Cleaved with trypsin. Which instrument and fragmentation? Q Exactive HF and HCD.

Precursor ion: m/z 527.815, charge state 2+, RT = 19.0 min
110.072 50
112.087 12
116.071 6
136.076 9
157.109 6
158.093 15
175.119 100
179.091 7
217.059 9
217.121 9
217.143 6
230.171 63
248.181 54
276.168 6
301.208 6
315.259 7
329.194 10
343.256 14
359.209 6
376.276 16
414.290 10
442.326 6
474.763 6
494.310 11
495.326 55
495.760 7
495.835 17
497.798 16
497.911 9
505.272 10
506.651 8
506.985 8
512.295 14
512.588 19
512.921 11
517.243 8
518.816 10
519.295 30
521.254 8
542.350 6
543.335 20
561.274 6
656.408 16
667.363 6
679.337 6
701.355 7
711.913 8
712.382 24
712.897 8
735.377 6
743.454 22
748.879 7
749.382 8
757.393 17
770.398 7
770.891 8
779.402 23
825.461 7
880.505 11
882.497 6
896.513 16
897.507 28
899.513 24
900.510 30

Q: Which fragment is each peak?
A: {"110.07": "imm. H", "112.09": "imm. R-NH3", "157.11": "y1-H2O", "158.09": "y1-NH3", "175.12": "y1", "230.17": "whole tag", "315.26": "a1", "343.26": "b1", "414.29": "b2", "512.30": "y4", "518.82": "precursor-H2O^2", "519.30": "precursor-NH3^2", "543.34": "b3", "656.41": "b4", "712.38": "y6", "743.45": "b5", "880.51": "b6"}

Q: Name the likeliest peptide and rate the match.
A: {"(tmt)-LAEISHR": "probable, 95%"}

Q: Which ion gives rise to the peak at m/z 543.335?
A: The identity of the m/z 543.335 peak is b3: the first 3 residues (LAE), charge 1+.

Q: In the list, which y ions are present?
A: y1, y4 and y6.

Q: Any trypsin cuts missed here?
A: Count: 0.